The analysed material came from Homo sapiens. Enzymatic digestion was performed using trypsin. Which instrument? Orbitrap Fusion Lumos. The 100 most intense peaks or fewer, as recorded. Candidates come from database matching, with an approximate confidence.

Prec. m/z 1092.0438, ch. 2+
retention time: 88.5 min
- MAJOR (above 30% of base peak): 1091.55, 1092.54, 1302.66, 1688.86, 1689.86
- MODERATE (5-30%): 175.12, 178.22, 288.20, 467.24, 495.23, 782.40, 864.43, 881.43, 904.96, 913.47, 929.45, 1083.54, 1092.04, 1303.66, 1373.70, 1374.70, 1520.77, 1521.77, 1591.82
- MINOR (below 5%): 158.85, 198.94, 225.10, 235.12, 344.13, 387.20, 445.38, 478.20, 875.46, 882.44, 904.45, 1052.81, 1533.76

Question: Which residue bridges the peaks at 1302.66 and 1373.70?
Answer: Spacing 71.04 -> alanine (A), residue mass 71.04.

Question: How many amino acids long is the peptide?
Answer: 18 residues in total.

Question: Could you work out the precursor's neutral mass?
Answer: Computed: 2182.073 Da. Method: (m/z − 1.00728) × 2.

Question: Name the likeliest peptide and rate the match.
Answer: NKDHPAFAPLYFPMELHR, probability 99%

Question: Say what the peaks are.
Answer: 175.12 y1, 782.40 y6, 929.45 y7, 1302.66 y10, 1373.70 y11, 1520.77 y12, 1591.82 y13, 1688.86 y14, 913.47 y15(2+), 495.23 b4, 881.43 b8, 904.45 y15-18(2+), 478.20 b4-17, 467.24 a4, 1083.54 prec-17(2+), 1092.04 prec(2+), 235.12 int HP, 387.20 int PAFA, 904.96 y15-18(2+)+i, 1303.66 y10+i, 1374.70 y11+i, 1521.77 y12+i, 1689.86 y14+i

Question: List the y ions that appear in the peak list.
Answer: y1, y6, y7, y10, y11, y12, y13, y14 and y15.